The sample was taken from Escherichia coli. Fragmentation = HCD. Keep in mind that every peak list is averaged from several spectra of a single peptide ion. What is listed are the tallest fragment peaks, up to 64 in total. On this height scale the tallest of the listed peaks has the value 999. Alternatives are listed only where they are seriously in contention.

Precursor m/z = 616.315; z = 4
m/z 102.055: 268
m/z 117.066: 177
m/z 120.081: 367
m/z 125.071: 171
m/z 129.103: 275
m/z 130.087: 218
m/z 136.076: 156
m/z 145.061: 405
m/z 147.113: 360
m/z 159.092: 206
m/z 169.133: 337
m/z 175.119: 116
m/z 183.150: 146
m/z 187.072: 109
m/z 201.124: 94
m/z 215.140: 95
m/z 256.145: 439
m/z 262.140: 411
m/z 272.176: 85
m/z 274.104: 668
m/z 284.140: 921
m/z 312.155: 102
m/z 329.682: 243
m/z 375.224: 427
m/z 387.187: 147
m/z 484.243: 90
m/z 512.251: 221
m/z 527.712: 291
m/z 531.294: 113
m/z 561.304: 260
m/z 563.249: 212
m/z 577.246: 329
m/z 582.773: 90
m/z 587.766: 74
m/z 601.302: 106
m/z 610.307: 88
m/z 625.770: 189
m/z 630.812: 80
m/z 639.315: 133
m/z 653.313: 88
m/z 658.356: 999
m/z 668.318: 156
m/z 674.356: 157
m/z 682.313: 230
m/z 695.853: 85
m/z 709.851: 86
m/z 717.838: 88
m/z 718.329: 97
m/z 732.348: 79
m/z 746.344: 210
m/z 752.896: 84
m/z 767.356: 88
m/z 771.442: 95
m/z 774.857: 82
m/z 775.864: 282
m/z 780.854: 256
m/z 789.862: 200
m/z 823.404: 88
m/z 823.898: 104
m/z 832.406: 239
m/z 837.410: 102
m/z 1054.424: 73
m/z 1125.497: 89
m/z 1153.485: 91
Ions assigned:
| m/z | ion |
|---|---|
| 147.113 | y1 +K |
| 262.140 | y2 +D |
| 375.224 | y3 +I |
| 561.304 | y4 +W |
| 658.356 | y5 +P |
| 329.682 | y5²⁺ |
| 771.442 | y6 +I |
| 145.061 | b2 +SG |
| 274.104 | b3 +E |
| 387.187 | b4 +L |
| 484.243 | b5 +P |
| 1054.424 | b10 |
| 1153.485 | b11 +V |
| 129.103 | y1-H2O |
| 130.087 | y1-NH3 |
| 117.066 | a2 |
| 1125.497 | a11 |
| 512.251 | int(PWID) |
| 102.055 | immonium E |
| 120.081 | immonium F |
| 159.092 | immonium W |
Interpretation: SGELPVDNFGVPLAGSLIPWIDK + a potassium ion in place of a proton (+37.956 Da) (site open) (prob. 0.99)